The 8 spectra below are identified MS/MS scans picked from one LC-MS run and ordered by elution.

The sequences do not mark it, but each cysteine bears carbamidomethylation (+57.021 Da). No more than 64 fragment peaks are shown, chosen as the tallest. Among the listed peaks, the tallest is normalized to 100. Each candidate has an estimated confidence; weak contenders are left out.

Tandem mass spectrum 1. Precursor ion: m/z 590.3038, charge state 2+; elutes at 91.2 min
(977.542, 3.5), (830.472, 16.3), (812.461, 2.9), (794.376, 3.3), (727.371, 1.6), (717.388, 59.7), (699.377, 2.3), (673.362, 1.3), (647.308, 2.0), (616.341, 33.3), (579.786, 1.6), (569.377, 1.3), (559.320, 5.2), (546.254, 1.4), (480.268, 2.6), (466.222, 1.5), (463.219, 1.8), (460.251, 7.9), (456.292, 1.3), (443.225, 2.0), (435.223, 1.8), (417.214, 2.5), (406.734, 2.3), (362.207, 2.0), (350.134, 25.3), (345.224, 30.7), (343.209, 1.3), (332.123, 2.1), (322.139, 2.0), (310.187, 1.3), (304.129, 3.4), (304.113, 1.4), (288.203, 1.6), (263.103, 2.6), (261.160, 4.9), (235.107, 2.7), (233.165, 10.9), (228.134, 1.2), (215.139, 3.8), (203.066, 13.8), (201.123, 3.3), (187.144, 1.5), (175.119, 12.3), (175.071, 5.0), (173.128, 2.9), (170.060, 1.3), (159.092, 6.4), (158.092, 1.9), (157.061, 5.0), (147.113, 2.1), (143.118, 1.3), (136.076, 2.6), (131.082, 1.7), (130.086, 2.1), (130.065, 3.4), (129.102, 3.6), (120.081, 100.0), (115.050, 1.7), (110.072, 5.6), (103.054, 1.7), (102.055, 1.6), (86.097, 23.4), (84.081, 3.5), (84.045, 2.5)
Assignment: SDFLTGVDGIR
Conf.: 99%
Close rivals: nothing close
PTMs: none
Elemental formula: C51H82N14O18
Precursor error: -0.1 ppm
Cleavages seen: 9 of 10
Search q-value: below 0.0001
Ion assignments: imm. L/I at 86.10, imm. F at 120.08, y1-NH3+ at 158.09, a2+ at 175.07, y1+ at 175.12, int(LT-CO) at 187.14, b2+ at 203.07, int(LT) at 215.14, int(FL-CO) at 233.17, int(DF-CO) at 235.11, int(FL) at 261.16, int(DF) at 263.10, y2+ at 288.20, a3+ at 322.14, b3-H2O+ at 332.12, y3+ at 345.22, b3+ at 350.13, int(FLT) at 362.21, y8-H2O++ at 406.73, a4+ at 435.22, y4-NH3+ at 443.23, y4+ at 460.25, b4+ at 463.22, y9-H2O++ at 480.27, b5-H2O+ at 546.25, y5+ at 559.32, y6+ at 616.34, y7-H2O+ at 699.38, y7+ at 717.39, y8-H2O+ at 812.46, y8+ at 830.47, y9+ at 977.54

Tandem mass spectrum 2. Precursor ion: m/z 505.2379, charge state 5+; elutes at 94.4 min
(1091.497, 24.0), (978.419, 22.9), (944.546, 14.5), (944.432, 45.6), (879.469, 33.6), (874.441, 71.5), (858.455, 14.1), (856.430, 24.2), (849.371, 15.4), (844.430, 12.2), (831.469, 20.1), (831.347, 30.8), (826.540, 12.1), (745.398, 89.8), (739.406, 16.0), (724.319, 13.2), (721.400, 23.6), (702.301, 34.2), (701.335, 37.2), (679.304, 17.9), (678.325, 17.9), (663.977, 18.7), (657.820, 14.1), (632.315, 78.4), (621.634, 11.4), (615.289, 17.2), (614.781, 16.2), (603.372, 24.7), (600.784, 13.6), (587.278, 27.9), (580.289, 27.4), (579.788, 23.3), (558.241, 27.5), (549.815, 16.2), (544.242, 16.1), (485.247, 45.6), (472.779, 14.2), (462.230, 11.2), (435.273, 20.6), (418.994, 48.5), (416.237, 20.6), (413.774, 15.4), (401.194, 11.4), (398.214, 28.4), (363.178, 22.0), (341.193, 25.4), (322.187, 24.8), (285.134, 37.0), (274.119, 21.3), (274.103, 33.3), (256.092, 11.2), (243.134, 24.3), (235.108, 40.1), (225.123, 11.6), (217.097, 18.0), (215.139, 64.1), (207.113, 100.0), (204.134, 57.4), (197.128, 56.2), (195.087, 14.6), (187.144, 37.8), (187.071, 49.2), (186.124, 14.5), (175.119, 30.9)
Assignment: FSGELEDVSREDFHELFSGHGK
Conf.: 90%
Close rivals: nothing close
PTMs: none
Elemental formula: C111H160N30O38
Precursor error: +0.8 ppm
Cleavages seen: 10 of 21
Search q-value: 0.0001
Ion assignments: y2-H2O+ at 186.12, y2+ at 204.13, a2+ at 207.11, b2-H2O+ at 217.10, b2+ at 235.11, int(SGE-H2O) at 256.09, int(SGE) at 274.10, b3-H2O+ at 274.12, y3+ at 341.19, y4+ at 398.21, y5+ at 485.25, y10++ at 579.79, y10++ 13C at 580.29, y6-NH3+ at 615.29, y6+ at 632.32, y18+++ at 701.34, y7+ at 745.40, y8-H2O+ at 856.43, y8+ at 874.44, b19++ at 1091.50

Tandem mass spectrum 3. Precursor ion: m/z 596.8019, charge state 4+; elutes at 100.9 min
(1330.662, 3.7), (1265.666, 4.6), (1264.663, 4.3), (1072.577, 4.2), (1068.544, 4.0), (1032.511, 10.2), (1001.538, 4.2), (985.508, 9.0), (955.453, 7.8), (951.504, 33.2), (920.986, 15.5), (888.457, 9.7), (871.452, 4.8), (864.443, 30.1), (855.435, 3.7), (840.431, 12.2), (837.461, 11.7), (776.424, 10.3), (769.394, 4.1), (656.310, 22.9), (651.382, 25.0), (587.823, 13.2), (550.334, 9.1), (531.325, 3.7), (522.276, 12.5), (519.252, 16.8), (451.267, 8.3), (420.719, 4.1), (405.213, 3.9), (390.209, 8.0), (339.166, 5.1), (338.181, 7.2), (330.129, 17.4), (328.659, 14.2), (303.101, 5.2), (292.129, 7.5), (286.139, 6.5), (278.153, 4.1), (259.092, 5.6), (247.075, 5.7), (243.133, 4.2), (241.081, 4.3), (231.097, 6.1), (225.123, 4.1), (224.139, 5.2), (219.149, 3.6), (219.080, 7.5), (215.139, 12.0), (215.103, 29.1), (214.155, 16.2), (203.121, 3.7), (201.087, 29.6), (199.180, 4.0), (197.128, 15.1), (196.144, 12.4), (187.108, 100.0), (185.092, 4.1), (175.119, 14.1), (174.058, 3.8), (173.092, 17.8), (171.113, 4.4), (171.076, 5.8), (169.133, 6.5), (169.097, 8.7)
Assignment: DVAEEIGSYRPVIDALHEQSR
Conf.: 99%
Close rivals: nothing close
PTMs: none
Elemental formula: C102H162N30O36
Precursor error: +0.7 ppm
Cleavages seen: 14 of 20
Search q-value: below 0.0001
Ion assignments: int(PV-CO) at 169.13, int(VA) at 171.11, int(AE-CO) at 173.09, y1+ at 175.12, a2+ at 187.11, int(PV) at 197.13, int(AE) at 201.09, b2+ at 215.10, int(EI-CO) at 215.14, int(EI-H2O) at 225.12, int(EE-CO) at 231.10, int(EE-H2O) at 241.08, int(EI) at 243.13, int(EE) at 259.09, b3+ at 286.14, y5++ at 328.66, int(AEE) at 330.13, y3+ at 390.21, y7++ at 420.72, y4+ at 519.25, y5+ at 656.31, y6+ at 769.39, y7+ at 840.43, y15-H2O++ at 855.44, y15++ at 864.44, y16++ at 920.99, y8+ at 955.45, y17++ at 985.51, y9+ at 1068.54, y11+ at 1264.66, y11+ 13C at 1265.67
Likely interfering peptide: QINWTVLYR, 2+, precursor 596.83. Ions: y2+ at 338.18, y3+ at 451.27, y4+ at 550.33, y5+ at 651.38, y6+ at 837.46, y7+ at 951.50

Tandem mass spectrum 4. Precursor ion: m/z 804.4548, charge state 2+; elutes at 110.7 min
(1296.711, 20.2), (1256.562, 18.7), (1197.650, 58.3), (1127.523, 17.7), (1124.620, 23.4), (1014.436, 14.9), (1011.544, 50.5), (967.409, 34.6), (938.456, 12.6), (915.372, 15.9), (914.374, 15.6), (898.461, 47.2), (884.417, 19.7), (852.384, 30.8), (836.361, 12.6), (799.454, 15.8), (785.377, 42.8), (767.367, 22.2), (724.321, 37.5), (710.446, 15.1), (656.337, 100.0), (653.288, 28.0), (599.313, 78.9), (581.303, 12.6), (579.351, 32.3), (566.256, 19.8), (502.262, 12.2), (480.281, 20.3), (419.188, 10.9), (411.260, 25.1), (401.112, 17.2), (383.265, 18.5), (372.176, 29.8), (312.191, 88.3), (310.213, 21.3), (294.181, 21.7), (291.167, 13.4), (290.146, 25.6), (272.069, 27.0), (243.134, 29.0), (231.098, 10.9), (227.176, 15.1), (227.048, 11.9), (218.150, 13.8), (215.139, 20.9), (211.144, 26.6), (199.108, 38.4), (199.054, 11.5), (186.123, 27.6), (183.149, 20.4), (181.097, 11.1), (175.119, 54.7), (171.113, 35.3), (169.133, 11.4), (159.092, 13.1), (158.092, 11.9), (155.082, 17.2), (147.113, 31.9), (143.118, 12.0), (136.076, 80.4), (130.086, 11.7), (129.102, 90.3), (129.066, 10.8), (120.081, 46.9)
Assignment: TPLVSVLLEGPPNSGK
Conf.: 99%
Close rivals: nothing close
PTMs: none
Elemental formula: C72H122N18O23
Precursor error: +1.3 ppm
Cleavages seen: 11 of 15
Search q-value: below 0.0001
Ion assignments: y1-H2O+ at 129.10, y1-NH3+ at 130.09, y1+ at 147.11, int(GP) at 155.08, a2+ at 171.11, b2-H2O+ at 181.10, int(PL-CO) at 183.15, y2-H2O+ at 186.12, b2+ at 199.11, int(PL) at 211.14, int(LE-CO) at 215.14, int(LL) at 227.18, int(LE) at 243.13, y3+ at 291.17, b3-H2O+ at 294.18, int(PLV) at 310.21, b3+ at 312.19, a4+ at 383.27, b4+ at 411.26, b5-H2O+ at 480.28, y5+ at 502.26, b6-H2O+ at 579.35, y6-H2O+ at 581.30, y6+ at 599.31, y7+ at 656.34, b7+ at 710.45, y8-H2O+ at 767.37, y8+ at 785.38, y9+ at 898.46, y10+ at 1011.54, y12+ at 1197.65, y13+ at 1296.71

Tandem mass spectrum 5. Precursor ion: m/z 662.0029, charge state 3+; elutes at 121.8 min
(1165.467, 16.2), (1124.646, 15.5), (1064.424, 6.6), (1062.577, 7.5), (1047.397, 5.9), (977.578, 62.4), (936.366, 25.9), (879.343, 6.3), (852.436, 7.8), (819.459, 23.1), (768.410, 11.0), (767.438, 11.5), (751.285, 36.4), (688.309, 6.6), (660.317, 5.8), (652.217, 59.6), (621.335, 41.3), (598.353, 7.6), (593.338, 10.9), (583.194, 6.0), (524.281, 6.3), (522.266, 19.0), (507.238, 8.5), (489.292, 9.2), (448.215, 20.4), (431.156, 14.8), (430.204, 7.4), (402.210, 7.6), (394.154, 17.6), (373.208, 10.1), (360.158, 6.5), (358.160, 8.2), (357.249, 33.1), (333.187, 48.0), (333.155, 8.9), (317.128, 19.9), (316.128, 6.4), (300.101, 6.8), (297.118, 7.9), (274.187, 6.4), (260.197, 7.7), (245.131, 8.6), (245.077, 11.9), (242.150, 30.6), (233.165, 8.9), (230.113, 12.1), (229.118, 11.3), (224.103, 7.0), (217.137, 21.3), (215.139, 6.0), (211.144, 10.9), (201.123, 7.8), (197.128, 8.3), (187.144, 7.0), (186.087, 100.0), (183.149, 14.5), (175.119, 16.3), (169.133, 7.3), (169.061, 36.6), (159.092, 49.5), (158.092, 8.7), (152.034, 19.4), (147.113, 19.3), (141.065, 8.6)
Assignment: GQMIDEWFPLSSHVPLK
Conf.: 99%
Close rivals: nothing close
PTMs: none
Elemental formula: C92H138N22O25S
Precursor error: -2.8 ppm
Cleavages seen: 8 of 16
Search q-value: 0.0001
Ion assignments: y1+ at 147.11, a2+ at 158.09, imm. W at 159.09, b2-NH3+ at 169.06, b2+ at 186.09, y2+ at 260.20, b3-NH3+ at 300.10, b3+ at 317.13, y3+ at 357.25, int(IDE) at 358.16, int(MID) at 360.16, int(DEW) at 431.16, y9++ at 489.29, int(PLSSH) at 522.27, int(PLSSHV) at 621.34, y7+ at 767.44, y9+ at 977.58, y10+ at 1124.65

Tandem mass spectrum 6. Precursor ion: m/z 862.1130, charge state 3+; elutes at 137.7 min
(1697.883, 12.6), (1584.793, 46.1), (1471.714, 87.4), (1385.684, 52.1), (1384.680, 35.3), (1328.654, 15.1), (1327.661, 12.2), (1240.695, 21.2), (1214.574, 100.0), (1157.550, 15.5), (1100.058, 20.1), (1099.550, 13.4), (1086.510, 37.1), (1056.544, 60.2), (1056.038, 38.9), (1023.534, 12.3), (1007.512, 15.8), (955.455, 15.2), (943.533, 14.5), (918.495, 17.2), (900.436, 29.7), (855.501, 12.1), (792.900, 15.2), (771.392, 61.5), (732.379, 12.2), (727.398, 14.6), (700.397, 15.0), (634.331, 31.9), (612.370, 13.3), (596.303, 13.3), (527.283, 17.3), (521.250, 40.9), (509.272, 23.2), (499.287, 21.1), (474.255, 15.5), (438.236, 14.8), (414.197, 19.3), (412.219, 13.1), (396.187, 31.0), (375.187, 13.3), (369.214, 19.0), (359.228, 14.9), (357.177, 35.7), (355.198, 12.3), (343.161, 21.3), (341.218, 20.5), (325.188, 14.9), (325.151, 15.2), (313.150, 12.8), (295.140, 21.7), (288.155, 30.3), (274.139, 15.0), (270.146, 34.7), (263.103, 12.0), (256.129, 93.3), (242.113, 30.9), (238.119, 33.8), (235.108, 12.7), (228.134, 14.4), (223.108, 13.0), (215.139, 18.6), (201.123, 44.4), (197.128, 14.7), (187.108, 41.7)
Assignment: VSSISPGSATLLSGIGAWEHITNMR
Conf.: 99%
Close rivals: nothing close
PTMs: none
Elemental formula: C112H182N32O36S
Precursor error: +2.2 ppm
Cleavages seen: 17 of 24
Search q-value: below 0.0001
Ion assignments: b2+ at 187.11, int(TL-H2O) at 197.13, int(SI) at 201.12, int(TL) at 215.14, int(GIG) at 228.13, int(SPG) at 242.11, b3-H2O+ at 256.13, int(SSI-H2O) at 270.15, b3+ at 274.14, int(SSI) at 288.16, int(PGSA) at 313.15, int(ISPG) at 355.20, b4-H2O+ at 369.21, int(SSIS) at 375.19, int(PGSAT) at 414.20, b5+ at 474.26, y4+ at 521.25, int(PGSATL) at 527.28, y5+ at 634.33, y6+ at 771.39, y14++ at 792.90, y7+ at 900.44, y19++ at 1007.51, b21-H2O++ at 1023.53, y20++ at 1056.04, y20++ 13C at 1056.54, y8+ at 1086.51, y21++ at 1099.55, y21++ 13C at 1100.06, y9+ at 1157.55, y10+ at 1214.57, y11+ at 1327.66, y11+ 13C at 1328.65, y12+ at 1384.68, y12+ 13C at 1385.68, y13+ at 1471.71, y14+ at 1584.79, y15+ at 1697.88

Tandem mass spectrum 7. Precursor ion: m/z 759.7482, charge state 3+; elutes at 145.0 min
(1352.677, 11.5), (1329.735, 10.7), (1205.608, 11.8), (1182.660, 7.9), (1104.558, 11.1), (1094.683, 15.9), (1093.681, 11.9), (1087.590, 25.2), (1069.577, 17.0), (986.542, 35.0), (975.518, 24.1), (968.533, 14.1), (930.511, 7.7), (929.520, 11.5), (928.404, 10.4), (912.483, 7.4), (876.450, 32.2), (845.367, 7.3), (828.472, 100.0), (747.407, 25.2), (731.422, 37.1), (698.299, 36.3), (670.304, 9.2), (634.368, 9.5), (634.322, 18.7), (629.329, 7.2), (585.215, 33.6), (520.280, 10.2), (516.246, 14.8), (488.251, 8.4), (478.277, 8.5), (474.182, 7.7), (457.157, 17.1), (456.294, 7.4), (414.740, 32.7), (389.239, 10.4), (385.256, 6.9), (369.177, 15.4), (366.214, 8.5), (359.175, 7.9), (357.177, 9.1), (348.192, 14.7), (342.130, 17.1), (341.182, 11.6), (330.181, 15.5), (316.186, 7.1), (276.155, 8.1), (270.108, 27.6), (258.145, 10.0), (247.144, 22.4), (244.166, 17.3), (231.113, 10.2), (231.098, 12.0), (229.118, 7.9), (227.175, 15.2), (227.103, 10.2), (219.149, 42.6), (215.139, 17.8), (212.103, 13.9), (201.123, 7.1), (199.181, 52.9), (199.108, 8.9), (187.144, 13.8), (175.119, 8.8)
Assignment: FVTLTPGDVFLTGTPPGVGVFR
Conf.: 99%
Close rivals: nothing close
PTMs: none
Elemental formula: C108H165N25O29
Precursor error: +1.0 ppm
Cleavages seen: 10 of 21
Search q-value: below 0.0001
Ion assignments: y1+ at 175.12, int(TL-CO) at 187.14, int(TP) at 199.11, int(VT) at 201.12, int(TL) at 215.14, a2+ at 219.15, b2+ at 247.14, int(PGD) at 270.11, int(TLT) at 316.19, b3-H2O+ at 330.18, b3+ at 348.19, int(TGTP) at 357.18, y7++ at 366.21, int(PGDV) at 369.18, y8++ at 414.74, y4+ at 478.28, int(PGDVF) at 516.25, int(PGDVFL) at 629.33, y6+ at 634.37, y7+ at 731.42, y8+ at 828.47, b9-H2O+ at 912.48, y9+ at 929.52, y10-H2O+ at 968.53, y10+ at 986.54, y11-H2O+ at 1069.58, y11+ at 1087.59, y12-H2O+ at 1182.66, y13-H2O+ at 1329.74

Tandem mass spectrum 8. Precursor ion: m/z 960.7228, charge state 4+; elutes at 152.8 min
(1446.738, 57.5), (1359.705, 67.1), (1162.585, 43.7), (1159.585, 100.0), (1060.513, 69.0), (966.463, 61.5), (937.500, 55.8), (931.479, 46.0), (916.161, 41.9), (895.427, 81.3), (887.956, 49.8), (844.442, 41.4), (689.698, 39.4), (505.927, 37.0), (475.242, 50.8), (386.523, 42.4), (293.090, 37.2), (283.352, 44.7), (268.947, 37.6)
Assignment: EVAETSMYNLLETDIEQVSQLSSLVESQLQYHR
Conf.: 90%
Close rivals: nothing close
PTMs: none
Elemental formula: C165H263N43O60S
Precursor error: +1.3 ppm
Cleavages seen: 9 of 32
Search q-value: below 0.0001
Ion assignments: y3+ at 475.24, y6+ at 844.44, y15++ at 887.96, y7+ at 931.48, y16++ at 937.50, y8+ at 1060.51, y9+ at 1159.59, y11+ at 1359.71, y12+ at 1446.74

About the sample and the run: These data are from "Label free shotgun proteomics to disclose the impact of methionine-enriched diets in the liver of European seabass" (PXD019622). The sample material stems from Dicentrarchus labrax. Experimental condition: material: liver; time: 85 days of feeding. Enzyme: trypsin. Note that the instrument was Q Exactive.